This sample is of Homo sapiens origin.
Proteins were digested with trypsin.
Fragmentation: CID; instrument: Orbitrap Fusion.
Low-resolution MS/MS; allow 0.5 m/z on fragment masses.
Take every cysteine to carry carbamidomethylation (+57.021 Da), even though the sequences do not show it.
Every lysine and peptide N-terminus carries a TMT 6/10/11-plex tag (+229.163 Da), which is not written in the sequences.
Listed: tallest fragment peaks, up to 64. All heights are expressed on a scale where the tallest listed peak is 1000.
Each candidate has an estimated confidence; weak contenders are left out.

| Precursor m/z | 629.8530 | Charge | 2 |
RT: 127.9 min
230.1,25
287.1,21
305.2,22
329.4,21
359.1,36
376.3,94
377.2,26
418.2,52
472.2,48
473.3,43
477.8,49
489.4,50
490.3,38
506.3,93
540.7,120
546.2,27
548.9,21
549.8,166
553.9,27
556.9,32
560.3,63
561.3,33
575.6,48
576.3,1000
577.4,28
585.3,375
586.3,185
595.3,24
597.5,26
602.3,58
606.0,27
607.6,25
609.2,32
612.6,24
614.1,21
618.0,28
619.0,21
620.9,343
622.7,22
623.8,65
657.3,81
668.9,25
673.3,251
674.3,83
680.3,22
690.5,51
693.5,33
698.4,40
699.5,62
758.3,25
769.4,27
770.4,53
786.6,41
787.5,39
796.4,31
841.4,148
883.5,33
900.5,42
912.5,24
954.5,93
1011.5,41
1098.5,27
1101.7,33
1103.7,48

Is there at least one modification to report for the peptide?
Nope.

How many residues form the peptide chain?
11 residues long.

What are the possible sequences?
VSWAPALGSAA, 0.99

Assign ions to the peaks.
230.1 = y3-18 | 287.1 = y4-18 | 305.2 = y4 | 418.2 = y5 | 586.3 = y7 | 602.3 = b3 | 620.9 = precursor-18(2+) | 657.3 = y8 | 673.3 = b4 | 674.3 = b4 13C | 770.4 = b5 | 841.4 = b6 | 954.5 = b7 | 1011.5 = b8 | 1098.5 = b9

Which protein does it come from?
von Willebrand factor A domain-containing protein 1 (VWA1, Q6PCB0), residues 350 to 360.

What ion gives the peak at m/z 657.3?
Peak m/z 657.3 -> y8: the last 8 residues (APALGSAA), charge 1+.

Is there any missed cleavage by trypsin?
It has none.

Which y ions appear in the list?
y4, y5, y7 and y8.